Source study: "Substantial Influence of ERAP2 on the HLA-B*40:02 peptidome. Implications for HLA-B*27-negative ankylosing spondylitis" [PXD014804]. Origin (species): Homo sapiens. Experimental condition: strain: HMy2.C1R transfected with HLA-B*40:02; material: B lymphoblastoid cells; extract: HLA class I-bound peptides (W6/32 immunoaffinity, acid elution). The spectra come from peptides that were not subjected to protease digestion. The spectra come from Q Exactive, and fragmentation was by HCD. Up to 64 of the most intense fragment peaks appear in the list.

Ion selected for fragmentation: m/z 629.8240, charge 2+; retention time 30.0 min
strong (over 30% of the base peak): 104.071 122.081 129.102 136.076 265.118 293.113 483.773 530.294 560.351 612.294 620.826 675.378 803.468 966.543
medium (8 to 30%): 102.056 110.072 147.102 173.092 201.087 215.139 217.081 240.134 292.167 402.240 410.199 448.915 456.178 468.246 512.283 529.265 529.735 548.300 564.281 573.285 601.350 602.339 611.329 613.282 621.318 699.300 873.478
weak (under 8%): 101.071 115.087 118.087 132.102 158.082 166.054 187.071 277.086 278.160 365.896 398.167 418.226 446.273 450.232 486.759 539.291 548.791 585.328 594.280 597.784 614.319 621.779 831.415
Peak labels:
ion	m/z
y1	132.10
y5	560.35
y6	675.38
y7	803.47
y7++	402.24
y8	966.54
y8++	483.77
y9++	548.30
b2	293.11
b3	456.18
b5	699.30
b9++	564.28
y9-H2O++	539.29
a2	265.12
precursor-H2O++	620.83
precursor-NH3++	621.32
YK internal	292.17
immonium E	102.06
immonium Y	136.08
Putative peptide: YEYKDGSRKL
Assignment confidence: 99%
Theoretical neutral mass: 1257.6354 Da
Intensity explained: 48%
Backbone bonds with an ion: 6 of 9
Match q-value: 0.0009
Measured neutral mass: 1257.633 Da